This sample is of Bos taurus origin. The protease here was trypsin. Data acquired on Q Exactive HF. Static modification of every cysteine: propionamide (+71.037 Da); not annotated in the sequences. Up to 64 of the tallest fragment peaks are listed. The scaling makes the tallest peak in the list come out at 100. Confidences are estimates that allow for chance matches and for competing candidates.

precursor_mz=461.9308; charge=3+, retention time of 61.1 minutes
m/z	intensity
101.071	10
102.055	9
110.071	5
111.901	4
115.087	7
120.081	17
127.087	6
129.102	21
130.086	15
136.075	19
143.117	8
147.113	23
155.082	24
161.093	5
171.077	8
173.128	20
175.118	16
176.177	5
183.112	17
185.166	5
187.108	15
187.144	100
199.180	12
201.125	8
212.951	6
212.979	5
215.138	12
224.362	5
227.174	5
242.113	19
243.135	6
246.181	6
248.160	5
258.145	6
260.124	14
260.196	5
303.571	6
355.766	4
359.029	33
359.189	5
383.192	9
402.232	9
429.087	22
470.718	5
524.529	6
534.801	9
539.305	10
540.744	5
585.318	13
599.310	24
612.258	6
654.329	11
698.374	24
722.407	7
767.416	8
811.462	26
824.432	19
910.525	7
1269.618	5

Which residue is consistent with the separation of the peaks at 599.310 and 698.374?
It works out to 99.064, which fits valine (V) (residue mass 99.068).

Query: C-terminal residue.
That is arginine (R).

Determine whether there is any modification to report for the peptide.
None.

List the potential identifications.
TITSAVLVHCLR
Confidence: high, 99%
Alternatives: n/a

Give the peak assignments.
175.12: y1, 599.31: y4, 698.37: y5, 811.46: y6, 910.53: y7, 534.80: y9++, 585.32: y10++, 215.14: b2, 187.14: a2, 242.11: TSA-H2O internal, 258.15: SAV internal, 260.12: TSA internal, 359.19: TSAV internal, 110.07: imm H

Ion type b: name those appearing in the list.
b2.